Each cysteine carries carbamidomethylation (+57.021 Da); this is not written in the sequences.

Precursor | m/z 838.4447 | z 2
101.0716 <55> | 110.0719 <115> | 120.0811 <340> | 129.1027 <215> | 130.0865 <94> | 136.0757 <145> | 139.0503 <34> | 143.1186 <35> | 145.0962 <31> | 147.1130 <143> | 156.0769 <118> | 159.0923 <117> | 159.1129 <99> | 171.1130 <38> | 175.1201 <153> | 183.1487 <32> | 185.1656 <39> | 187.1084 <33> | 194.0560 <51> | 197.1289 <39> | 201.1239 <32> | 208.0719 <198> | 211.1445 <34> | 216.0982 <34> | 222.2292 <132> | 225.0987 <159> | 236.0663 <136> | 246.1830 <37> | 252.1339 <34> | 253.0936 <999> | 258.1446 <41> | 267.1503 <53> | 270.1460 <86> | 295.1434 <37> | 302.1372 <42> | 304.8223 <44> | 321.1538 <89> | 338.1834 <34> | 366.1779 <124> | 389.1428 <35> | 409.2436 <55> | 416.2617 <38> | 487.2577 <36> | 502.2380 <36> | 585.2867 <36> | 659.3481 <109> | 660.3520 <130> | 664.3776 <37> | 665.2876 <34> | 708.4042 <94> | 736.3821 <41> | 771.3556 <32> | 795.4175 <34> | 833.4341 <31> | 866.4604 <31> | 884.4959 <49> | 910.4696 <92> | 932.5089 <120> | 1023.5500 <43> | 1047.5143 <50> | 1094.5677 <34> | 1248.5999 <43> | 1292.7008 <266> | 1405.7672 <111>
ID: (+42.01)-NNLPTAISDWLYVK
ID confidence: 90%
Mods: acetylation on the N-terminus
Chemical formula: C78H118N18O23
Monoisotopic mass: 1674.8617 Da
Share of listed intensity explained: 47%
Bonds covered: 9 of 13
Protein: Flavin-containing monooxygenase 3 (FMO3, P31513)
Location: 245-258
Species: Homo sapiens
Stretches of unproven order: N1-N2, P4-T5, S8-D9, W10-L11
Assignments: 129.1027 y1-H2O, 130.0865 y1-NH3, 136.0757 imm Y, 147.1130 y1, 159.0923 imm W, 246.1830 y2, 252.1339 PTA-H2O internal, 253.0936 b2-H2O, 270.1460 PTA internal, 366.1779 b3-H2O, 389.1428 SDW internal, 409.2436 y3, 585.2867 PTAISD internal, 708.4042 y5, 910.4696 y7, 1023.5500 y8, 1094.5677 y9, 1292.7008 y11, 1405.7672 y12

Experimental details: The sample was taken from Homo sapiens. Sample details: material: liver tissue; method: LC-MS/MS, Q Exactive HF. Protease: trypsin. Ion dissociation was performed by HCD.